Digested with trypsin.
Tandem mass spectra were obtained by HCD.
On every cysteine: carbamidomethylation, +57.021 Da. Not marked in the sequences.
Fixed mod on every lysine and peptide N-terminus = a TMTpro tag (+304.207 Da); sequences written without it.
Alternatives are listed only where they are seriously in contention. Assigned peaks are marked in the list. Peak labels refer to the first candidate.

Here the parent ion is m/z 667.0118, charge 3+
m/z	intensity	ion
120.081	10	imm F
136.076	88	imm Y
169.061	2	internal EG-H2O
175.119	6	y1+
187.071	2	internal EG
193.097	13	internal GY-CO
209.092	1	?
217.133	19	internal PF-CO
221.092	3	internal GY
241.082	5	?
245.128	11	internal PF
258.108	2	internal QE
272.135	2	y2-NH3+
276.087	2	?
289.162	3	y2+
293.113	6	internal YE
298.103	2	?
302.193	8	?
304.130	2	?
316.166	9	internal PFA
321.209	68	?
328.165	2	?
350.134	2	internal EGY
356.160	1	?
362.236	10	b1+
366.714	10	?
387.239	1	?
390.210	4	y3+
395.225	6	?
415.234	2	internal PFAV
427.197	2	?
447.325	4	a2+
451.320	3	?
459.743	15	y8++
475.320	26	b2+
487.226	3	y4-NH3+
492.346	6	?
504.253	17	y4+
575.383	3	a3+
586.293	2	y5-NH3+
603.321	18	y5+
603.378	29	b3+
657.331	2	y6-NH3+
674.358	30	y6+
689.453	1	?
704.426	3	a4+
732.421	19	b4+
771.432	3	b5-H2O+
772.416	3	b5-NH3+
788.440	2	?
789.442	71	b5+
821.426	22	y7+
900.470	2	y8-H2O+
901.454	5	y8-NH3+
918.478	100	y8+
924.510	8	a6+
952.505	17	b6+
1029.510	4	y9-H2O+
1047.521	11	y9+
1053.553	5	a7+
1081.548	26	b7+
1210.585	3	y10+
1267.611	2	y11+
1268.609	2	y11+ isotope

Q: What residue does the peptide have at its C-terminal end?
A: Arginine (R)

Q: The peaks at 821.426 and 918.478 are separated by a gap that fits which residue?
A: Subtraction gives 97.052, which matches the residue mass of proline (P) (97.053).

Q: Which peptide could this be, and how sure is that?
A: GLQEGYEPFAVNTNR
Confidence in the match: 99%
Lower-ranked matches: -

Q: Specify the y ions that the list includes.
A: y1, y2, y3, y4, y5, y6, y7, y8, y9, y10 and y11.

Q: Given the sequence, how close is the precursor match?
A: Referenced to the computed m/z of 667.0117, the error is +0.2 ppm.